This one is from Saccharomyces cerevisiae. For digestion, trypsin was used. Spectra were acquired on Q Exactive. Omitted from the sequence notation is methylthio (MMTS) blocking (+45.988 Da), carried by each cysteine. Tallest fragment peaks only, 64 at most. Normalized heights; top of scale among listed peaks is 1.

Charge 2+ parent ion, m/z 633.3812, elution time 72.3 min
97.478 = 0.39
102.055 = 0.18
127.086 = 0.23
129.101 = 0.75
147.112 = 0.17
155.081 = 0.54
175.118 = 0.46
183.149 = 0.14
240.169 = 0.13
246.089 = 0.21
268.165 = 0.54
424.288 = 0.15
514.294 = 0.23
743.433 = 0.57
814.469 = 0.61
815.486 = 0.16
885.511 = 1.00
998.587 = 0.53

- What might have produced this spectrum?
  GPILAATKPLER
ID confidence: 0.99

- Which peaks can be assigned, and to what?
  102.055 imm(E) | 127.086 a2 | 155.081 b2 | 175.118 y1 | 240.169 a3 | 268.165 b3 | 514.294 y4 | 743.433 y6 | 814.469 y7 | 885.511 y8 | 998.587 y9